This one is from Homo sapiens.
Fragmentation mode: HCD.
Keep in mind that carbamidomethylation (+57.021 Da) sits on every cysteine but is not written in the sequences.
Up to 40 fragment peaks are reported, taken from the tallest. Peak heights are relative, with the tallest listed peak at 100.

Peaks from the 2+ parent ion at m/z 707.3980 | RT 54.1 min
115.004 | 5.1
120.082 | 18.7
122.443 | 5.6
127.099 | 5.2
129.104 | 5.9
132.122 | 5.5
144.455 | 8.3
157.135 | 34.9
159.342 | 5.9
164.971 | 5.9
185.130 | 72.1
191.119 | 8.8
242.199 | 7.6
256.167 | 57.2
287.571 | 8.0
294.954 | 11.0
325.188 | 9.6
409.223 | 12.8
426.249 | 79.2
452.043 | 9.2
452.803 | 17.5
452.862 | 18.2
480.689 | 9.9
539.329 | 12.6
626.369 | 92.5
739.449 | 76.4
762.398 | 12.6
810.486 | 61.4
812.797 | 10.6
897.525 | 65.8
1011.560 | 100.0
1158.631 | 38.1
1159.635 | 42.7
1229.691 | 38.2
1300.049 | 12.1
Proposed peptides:
* ALAFNSAISLPGPR | 99%
Mods: none
Chemical formula: C64H104N18O18
Calculated monoisotopic mass: 1412.7776 Da
Error: +2.7 ppm
Share of listed intensity explained: 78%
Measured neutral mass: 1412.781 Da
Order not fixed by the main ion series: A1-L2, P11-R14
Assignments:
m/z 120.082: F immonium
m/z 157.135: a2
m/z 185.130: b2
m/z 256.167: b3
m/z 409.223: y4-NH3
m/z 426.249: y4
m/z 539.329: y5
m/z 626.369: y6
m/z 739.449: y7
m/z 810.486: y8
m/z 897.525: y9
m/z 1011.560: y10
m/z 1158.631: y11
m/z 1159.635: y11+i